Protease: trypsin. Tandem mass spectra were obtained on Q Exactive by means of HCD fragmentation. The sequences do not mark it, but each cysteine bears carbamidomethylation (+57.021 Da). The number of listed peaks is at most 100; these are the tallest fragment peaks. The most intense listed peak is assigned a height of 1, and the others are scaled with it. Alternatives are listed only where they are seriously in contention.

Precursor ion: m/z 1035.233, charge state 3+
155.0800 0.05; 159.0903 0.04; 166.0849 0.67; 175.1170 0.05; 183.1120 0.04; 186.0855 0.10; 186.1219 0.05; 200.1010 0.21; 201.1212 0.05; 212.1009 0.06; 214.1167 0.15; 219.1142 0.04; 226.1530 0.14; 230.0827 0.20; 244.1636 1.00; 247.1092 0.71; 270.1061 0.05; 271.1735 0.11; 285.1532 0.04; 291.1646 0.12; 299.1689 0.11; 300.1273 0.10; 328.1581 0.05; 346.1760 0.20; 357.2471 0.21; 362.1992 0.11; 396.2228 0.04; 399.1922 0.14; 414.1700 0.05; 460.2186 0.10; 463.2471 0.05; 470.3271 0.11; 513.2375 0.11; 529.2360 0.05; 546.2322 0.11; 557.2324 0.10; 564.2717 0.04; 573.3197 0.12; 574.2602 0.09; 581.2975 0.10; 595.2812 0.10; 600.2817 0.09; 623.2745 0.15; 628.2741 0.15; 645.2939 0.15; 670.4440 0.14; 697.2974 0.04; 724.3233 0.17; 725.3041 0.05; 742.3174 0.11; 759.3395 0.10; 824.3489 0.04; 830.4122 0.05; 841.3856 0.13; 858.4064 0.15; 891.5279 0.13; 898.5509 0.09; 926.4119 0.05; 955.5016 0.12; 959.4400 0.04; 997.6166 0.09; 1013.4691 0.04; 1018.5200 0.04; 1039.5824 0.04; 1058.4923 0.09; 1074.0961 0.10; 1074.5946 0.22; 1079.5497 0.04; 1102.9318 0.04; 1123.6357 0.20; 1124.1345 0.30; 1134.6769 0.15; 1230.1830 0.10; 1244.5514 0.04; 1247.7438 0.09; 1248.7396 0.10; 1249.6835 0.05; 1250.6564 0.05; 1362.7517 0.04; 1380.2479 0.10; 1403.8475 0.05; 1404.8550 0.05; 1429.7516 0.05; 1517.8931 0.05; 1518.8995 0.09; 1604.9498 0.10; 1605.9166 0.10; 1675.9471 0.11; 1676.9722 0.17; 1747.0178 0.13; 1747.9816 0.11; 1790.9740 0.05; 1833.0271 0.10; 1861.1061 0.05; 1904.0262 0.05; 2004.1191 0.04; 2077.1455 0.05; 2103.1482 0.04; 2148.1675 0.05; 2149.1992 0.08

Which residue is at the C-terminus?
K, that is, lysine.

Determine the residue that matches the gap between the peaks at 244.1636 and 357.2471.
The separation is 113.0835, consistent with leucine or isoleucine (L/I) at residue mass 113.0841.

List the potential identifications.
VM[Oxidation]VNNANVVATDIAASNGVIHVIDTVLLPK
Confidence in the match: almost certain, 99%

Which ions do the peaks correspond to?
y2 at 244.16; y3 at 357.25; y4 at 470.33; y6 at 670.44; y8 at 898.55; y9 at 997.62; y10 at 1134.68; y13 at 1403.85; y14 at 1517.89; y16 at 1675.95; y21^2 at 1074.10; y22^2 at 1123.64; y24^2 at 1230.18; b2 at 247.11; b3 at 346.18; b4 at 460.22; b5 at 574.26; b6 at 645.29; b7 at 759.34; b8 at 858.41; y2-H2O at 226.15; b2-CH4SO at 183.11; b4-CH4SO at 396.22; b5-NH3 at 557.23; b6-CH4SO at 581.30; b6-NH3 at 628.27; b7-NH3 at 742.32; b8-NH3 at 841.39; a2 at 219.11; a8 at 830.41; NA internal at 186.09; VN-CO internal at 186.12; TV internal at 201.12; VN internal at 214.12; ANV internal at 285.15; NNA internal at 300.13; VNN internal at 328.16; VNNA internal at 399.19; NNAN internal at 414.17; y21^2+i at 1074.59; y22^2+i at 1124.13; y13+i at 1404.86; y14+i at 1518.90

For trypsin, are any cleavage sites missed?
No missed sites.